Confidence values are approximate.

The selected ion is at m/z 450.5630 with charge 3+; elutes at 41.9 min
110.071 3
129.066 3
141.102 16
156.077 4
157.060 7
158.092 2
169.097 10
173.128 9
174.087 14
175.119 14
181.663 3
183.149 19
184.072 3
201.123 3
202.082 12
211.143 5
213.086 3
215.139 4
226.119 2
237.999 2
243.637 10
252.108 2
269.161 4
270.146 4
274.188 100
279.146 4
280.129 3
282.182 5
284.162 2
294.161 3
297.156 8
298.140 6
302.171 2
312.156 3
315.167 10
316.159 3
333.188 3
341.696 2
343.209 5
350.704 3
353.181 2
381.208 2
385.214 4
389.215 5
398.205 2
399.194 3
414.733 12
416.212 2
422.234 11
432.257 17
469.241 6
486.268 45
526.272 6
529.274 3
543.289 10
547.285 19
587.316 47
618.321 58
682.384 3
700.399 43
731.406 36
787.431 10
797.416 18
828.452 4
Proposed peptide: HNVTMAAVVHDR (toss-up)
Measured neutral mass: 1348.667 Da
Labelled peaks: 175.12 = y1, 526.27 = y4, 252.11 = b2, 158.09 = y1-NH3, 110.07 = Imm-H
Probably mixed in: NSLTPDVR (2+, m/z 451.24): 202.08 = b2, 274.19 = y2, 315.17 = b3, 389.22 = y3, 416.21 = b4, 486.27 = y4, 587.32 = y5, 700.40 = y6, 787.43 = y7

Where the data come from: Sample origin: Mycobacterium tuberculosis H37Rv. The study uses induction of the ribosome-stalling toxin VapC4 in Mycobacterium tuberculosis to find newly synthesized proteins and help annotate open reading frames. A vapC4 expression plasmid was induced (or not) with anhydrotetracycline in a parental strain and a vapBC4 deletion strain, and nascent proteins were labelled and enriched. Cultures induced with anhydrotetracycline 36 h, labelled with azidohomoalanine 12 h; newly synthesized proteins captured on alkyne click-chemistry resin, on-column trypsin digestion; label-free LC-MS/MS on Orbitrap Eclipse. Digestion enzyme: trypsin. Acquisition instrument: Orbitrap Eclipse.